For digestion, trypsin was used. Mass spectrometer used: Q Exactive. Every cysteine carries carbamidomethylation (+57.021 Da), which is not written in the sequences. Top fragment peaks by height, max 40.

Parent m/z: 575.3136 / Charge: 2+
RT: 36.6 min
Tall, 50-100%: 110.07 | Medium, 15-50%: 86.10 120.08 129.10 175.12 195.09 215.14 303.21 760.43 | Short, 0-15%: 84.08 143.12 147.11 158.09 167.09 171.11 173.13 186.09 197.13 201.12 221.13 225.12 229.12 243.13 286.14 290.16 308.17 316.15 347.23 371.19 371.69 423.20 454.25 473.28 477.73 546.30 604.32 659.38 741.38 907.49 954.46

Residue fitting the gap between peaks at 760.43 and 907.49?
Gap: 147.06 | Match: phenylalanine (F) | Residue mass: 147.07

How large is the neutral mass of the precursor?
With 1.00728 as the proton mass, (m/z − 1.00728) × 2 = 1148.613 Da.

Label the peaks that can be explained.
86.10 L/I immonium | 215.14 a2 | 120.08 F immonium | 175.12 y1 | 303.21 y2 | 760.43 y6 | 243.13 b2 | 907.49 y7 | 84.08 K-NH3 immonium | 158.09 y1-NH3 | 659.38 y5 | 546.30 y4 | 225.12 b2-H2O | 454.25 y7²⁺

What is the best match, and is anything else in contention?
ELFTLQDKR (0.99)
Likely interfering peptide: HGIDLSGSPDHMQAVR [z=3] - 195.09 b2 | 308.17 b3 | 423.20 b4 | 473.28 y4 | 604.32 y5 | 741.38 y6